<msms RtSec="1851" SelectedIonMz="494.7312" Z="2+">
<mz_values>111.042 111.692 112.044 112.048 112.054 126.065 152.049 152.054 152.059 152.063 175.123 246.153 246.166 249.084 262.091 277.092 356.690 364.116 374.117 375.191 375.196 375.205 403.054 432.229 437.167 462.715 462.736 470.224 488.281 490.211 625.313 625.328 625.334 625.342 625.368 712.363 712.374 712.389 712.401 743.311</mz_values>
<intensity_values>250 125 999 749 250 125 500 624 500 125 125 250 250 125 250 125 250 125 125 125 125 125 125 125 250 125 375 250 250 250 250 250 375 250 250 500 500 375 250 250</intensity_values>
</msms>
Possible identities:
#1 M(ox)ESHLEAR	almost certain
Mods: oxidation on M1; Chemical formula: C39H65N13O15S; Explained intensity: 18%; Cleavages seen: 5 of 7; Species: Chlamydomonas reinhardtii; Order not fixed by the main ion series: M1-E2, A7-R8
Fragment ions: 246.153 y2 | 356.690 y6++ | 364.116 b3 | 375.196 y3 | 488.281 y4 | 625.342 y5 | 712.374 y6 | 743.311 b6

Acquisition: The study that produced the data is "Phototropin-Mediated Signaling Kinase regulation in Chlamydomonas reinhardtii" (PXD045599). In terms of species, the sample is from Chlamydomonas reinhardtii. Digestion: trypsin. Tandem mass spectra were obtained on TripleTOF 5600.